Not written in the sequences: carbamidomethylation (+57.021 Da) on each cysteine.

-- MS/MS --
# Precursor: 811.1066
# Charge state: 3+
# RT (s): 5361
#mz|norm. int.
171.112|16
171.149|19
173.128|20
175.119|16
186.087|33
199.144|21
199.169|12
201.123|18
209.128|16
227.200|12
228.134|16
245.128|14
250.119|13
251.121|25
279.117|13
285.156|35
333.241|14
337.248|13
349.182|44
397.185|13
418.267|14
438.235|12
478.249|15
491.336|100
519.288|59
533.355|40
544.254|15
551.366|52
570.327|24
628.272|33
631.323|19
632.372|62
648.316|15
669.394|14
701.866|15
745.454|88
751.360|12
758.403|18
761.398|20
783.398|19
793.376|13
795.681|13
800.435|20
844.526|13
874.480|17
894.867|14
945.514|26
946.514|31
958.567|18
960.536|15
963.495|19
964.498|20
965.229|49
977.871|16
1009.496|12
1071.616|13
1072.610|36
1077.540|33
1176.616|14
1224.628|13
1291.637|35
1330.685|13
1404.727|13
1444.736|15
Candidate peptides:
* MFAGVAAILLNEENNVILGISSR (0.99)
Formula: C107H179N29O33S; Calculated monoisotopic mass: 2430.2941 Da; Mass error: +1.6 ppm; Source protein: Dynein heavy chain, cytoplasmic (Dhc64C, P37276); Taxon: Drosophila melanogaster; Residues the ladder does not order: M1-F2, A3-A7, G19-I20
Fragment assignments: 175.119 is y1 | 228.134 is AGV internal | 251.121 is a2 | 279.117 is b2 | 349.182 is y3 | 519.288 is y5 | 632.372 is y6 | 648.316 is b7 | 745.454 is y7 | 761.398 is b8 | 844.526 is y8 | 874.480 is b9 | 958.567 is y9 | 1072.610 is y10 | 1330.685 is y12 | 1444.736 is y13

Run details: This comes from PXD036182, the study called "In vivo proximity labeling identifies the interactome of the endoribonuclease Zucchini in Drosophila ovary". Sample from Drosophila melanogaster. Sample details: material: ovary; genotype: transgenic Zucchini-TurboID; treatment: bait: Zucchini-TurboID; extract: streptavidin-enriched biotinylated peptides. The digest was prepared with trypsin. Fragmentation: HCD; instrument: Orbitrap Eclipse.